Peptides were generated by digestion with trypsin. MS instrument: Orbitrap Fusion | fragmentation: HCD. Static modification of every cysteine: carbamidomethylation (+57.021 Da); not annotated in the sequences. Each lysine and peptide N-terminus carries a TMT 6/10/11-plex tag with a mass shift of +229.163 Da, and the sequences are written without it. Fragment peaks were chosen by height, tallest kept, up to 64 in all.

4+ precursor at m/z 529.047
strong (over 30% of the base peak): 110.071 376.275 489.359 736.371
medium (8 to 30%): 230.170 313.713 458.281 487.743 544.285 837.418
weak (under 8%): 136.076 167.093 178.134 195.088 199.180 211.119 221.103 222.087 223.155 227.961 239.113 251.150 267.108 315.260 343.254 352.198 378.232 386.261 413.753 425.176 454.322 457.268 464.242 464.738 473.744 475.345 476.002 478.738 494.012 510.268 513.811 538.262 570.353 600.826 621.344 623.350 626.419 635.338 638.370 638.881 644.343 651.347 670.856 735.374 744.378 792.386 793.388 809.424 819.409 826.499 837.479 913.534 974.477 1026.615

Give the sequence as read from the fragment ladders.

Precursor record: m/z 529.047 | charge 4+ | neutral mass 2112.159 Da.

y ladder as read from the C-terminus, with water plus a proton (19.018) as the base:
y1 376.275: +357.257 = K(+229.16)
y2 489.359: +113.084 = L/I
y3 626.419: +137.060 = H
y5 826.499: +200.080 = a gap (could be A + E, in either order)
y6 913.534: +87.035 = S
y7 1026.615: +113.081 = L/I
Gap from the last y ion to MH+: 1086.55 = an unassigned stretch

Here is the b series, read from the N-terminus and starting from a proton (1.007):
b1 343.254: +342.247 = L/I with the terminal +229.16
b2 458.281: +115.027 = D
b3 621.344: +163.063 = Y
b4 736.371: +115.027 = D
b5 837.418: +101.047 = T
b6 974.477: +137.059 = H

Joining the ladders at b 974.477 and y 1026.615: 113.08 = L/I

The steps fix LDYDTHLLS{200.080}HLK, where a mass stands for residues that they leave open. L stands for leucine or isoleucine, which have the same mass.

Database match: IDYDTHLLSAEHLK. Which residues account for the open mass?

AE weighs 200.080, for the gap of 200.080.
Its calculated mass is 2112.162 Da, and the precursor gives 2112.159.

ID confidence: very strong
Fragment ions: 110.07: imm. H | 376.28: y1+ | 489.36: y2+ | 736.37: b4+ | 837.42: b5+ | 487.74: b6++ | 313.71: y3++ | 230.17: intact tag | 458.28: b2+ | 544.29: b7++ | 136.08: imm. Y | 626.42: y3+ | 819.41: b5-H2O+ | 239.11: int TH | 621.34: b3+ | 635.34: b9-H2O++ | 570.35: y8++ | 251.15: int HL | 315.26: a1+ | 913.53: y6+ | 513.81: y7++ | 223.16: int HL-CO | 267.11: int EH | 457.27: y6++ | 809.42: a5+ | 343.25: b1+ | 413.75: y5++ | 974.48: b6+ | 744.38: b11++ | 600.83: b8++ | 644.34: b9++ | 221.10: int TH-H2O | 478.74: b6-H2O++ | 352.20: int THL | 425.18: int SAEH | 211.12: int TH-CO | 378.23: y4++ | 1026.62: y7+ | 670.86: b10-H2O++ | 826.50: y5+ | 735.37: b11-H2O++ | 638.88: y9++